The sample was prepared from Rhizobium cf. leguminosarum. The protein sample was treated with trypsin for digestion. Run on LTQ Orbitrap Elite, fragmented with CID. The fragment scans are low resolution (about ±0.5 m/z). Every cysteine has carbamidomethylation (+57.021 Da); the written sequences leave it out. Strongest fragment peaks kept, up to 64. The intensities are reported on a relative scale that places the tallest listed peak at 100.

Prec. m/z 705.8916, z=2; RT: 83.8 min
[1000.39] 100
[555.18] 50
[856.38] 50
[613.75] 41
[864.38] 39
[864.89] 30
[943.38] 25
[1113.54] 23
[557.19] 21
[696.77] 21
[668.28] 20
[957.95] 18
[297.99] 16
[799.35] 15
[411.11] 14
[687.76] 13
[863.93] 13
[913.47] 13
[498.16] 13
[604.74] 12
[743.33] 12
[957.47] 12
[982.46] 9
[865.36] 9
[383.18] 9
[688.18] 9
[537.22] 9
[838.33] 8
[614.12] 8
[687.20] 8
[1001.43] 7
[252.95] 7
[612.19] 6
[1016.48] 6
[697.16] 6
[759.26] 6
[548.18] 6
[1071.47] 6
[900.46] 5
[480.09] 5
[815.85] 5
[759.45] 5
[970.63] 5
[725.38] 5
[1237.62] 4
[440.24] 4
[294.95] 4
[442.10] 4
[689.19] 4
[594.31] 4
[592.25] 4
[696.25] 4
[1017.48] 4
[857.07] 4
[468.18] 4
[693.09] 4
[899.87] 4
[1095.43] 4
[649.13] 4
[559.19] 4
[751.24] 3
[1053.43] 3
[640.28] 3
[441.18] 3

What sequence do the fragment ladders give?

Taking the precursor at m/z 705.8916 with its charge of 2+, we get a neutral mass of 1409.769 Da.

y ladder (C-terminus first), start = water + proton (19.018):
y? 441.18: +422.16 = a gap, not read here
y? 498.16: +56.98 = G
y? 555.18: +57.02 = G
y? 668.28: +113.10 = L/I
y? 799.35: +131.07 = M
y? 856.38: +57.03 = G
y? 943.38: +87.00 = S
y? 1000.39: +57.01 = G
y? 1113.54: +113.15 = L/I
Last y ion to MH+: 297.24 = a gap, perhaps C(+57.02) + H

The b series goes from the N-terminus, and its starting value is a proton (1.007):
b? 297.99: +296.98 = a gap, perhaps C(+57.02) + H
b? 411.11: +113.12 = L/I
b? 468.18: +57.07 = G
b? 612.19: +144.01 = a gap, perhaps G + S
b? 743.33: +131.14 = M
b? 913.47: +170.14 = a gap, perhaps A + V, or G + L/I
b? 1071.47: +158.00 = a gap, perhaps A + S, or G + T
From the final b ion to the whole peptide (MH+ minus water): 321.30 = a gap, not read here

The complement of y 441.18 lies 100.87 from b 1071.47: T

These singly charged ions give only part of the sequence: [296.98]LGSGMLGGT[321.30]. L = Leu or Ile.

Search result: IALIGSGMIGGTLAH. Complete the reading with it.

296.98 = IAL (calculated 297.205)
321.30 = LAH (calculated 321.180)
Calculated mass 1409.770 Da; observed 1409.769 Da.

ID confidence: very strong
Matched peaks: 297.99: b3; 383.18: a4; 411.11: b4; 440.24: a5; 441.18: y4; 468.18: b5; 480.09: y5-H2O; 498.16: y5; 537.22: b6-H2O or y6-H2O; 555.18: y6; 557.19: y12++; 594.31: b7-H2O; 604.74: y13-H2O++; 612.19: b7; 613.75: y13++; 668.28: y7; 696.77: parent-H2O++; 725.38: b8-H2O; 743.33: b8; 799.35: y8; 838.33: y9-H2O or b9-H2O; 856.38: y9; 913.47: b10; 943.38: y10; 982.46: y11-H2O; 1000.39: y11; 1001.43: y11 M+1; 1053.43: b12-H2O; 1071.47: b12; 1095.43: y12-H2O; 1113.54: y12; 1237.62: b14-H2O